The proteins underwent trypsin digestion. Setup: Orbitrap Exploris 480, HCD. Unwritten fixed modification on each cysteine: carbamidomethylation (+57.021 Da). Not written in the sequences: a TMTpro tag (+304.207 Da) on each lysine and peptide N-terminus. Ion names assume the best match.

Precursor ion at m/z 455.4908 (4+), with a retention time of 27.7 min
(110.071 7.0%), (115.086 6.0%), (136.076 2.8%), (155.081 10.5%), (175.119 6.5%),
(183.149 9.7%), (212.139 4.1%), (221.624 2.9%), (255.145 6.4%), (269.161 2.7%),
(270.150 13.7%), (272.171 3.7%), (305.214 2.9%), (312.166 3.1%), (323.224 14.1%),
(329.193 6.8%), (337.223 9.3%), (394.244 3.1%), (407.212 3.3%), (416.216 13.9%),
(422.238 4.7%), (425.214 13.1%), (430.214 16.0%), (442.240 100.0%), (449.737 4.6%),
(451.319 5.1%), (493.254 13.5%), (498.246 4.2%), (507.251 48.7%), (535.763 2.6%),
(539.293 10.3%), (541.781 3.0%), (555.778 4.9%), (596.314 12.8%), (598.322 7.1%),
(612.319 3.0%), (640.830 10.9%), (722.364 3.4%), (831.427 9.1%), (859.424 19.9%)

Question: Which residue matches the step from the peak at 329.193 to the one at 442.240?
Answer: It works out to 113.047, which fits proline (P) with oxidation (residue mass 113.048).

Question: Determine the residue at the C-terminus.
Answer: Arginine, R.

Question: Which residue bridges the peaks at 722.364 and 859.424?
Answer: The match is histidine (H): gap 137.060, residue mass 137.059.

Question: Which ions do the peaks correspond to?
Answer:
175.12: y1 +R
272.17: y2 +P
329.19: y3 +G
442.24: y4 +P(+15.99)
221.62: y4 2+
539.29: y5 +P
270.15: y5 2+
596.31: y6 +G
722.36: b5
859.42: b6 +H
430.21: b6 2+
507.25: b8 2+ +PG
555.78: b9 2+ +P
612.32: b10 2+ +I
640.83: b11 2+ +G
255.15: y2-NH3
312.17: y3-NH3
425.21: y4-NH3
498.25: b8-H2O 2+
831.43: a6
155.08: internal PG
422.24: internal PGPIG
110.07: imm(H)
305.21: cleaved tag

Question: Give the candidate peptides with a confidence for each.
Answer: DGTSGHPGPIGPP(+15.99)GPR (very likely)

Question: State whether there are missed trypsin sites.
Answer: The peptide contains none.

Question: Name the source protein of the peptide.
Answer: Collagen alpha-1(III) chain (COL3A1, P02461), residues 1151 to 1166.

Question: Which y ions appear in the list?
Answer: y1, y2, y3, y4, y5 and y6.

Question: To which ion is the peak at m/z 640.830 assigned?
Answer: m/z 640.830 is due to b11 2+, that is, the first 11 residues (DGTSGHPGPIG), charge 2+.